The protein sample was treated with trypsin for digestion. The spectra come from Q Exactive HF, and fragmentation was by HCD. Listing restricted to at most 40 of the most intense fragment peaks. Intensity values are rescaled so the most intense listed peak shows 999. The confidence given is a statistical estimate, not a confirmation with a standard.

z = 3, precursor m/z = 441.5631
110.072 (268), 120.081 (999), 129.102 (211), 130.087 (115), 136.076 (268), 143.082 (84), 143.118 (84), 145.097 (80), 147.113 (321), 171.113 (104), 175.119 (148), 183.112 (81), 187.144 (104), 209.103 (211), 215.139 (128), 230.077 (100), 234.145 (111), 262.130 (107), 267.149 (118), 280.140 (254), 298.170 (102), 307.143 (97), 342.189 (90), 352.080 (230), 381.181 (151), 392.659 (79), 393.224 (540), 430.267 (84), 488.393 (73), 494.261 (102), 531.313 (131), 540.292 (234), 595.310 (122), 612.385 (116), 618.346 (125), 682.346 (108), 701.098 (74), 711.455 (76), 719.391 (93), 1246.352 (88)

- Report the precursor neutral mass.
  With 1.00728 as the proton mass, (m/z − 1.00728) × 3 = 1321.667 Da.

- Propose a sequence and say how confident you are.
  HAALFTSTIM[Oxidation]SK (secure, 99%)

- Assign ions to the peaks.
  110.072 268 imm(H)
120.081 999 imm(F)
129.102 211 y1-H2O+
130.087 115 y1-NH3+
136.076 268 ?
143.082 84 internal-AA
143.118 84 ?
145.097 80 ?
147.113 321 y1+
171.113 104 ?
175.119 148 ?
183.112 81 ?
187.144 104 internal-TI-CO
209.103 211 b2+
215.139 128 internal-TI
230.077 100 ?
234.145 111 y2+
262.130 107 b3-H2O+
267.149 118 ?
280.140 254 b3+
298.170 102 ?
307.143 97 ?
342.189 90 ?
352.080 230 ?
381.181 151 y3+
392.659 79 ?
393.224 540 b4+
430.267 84 y4-CH4SO+
488.393 73 ?
494.261 102 y4+
531.313 131 y5-CH4SO+
540.292 234 b5+
595.310 122 y5+
612.385 116 ?
618.346 125 y6-CH4SO+
682.346 108 y6+
701.098 74 ?
711.455 76 ?
719.391 93 y7-CH4SO+
1246.352 88 ?

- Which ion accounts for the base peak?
  At m/z 120.081: imm(F), corresponding to the immonium ion of phenylalanine.

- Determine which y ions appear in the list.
  y1, y2, y3, y4, y5 and y6.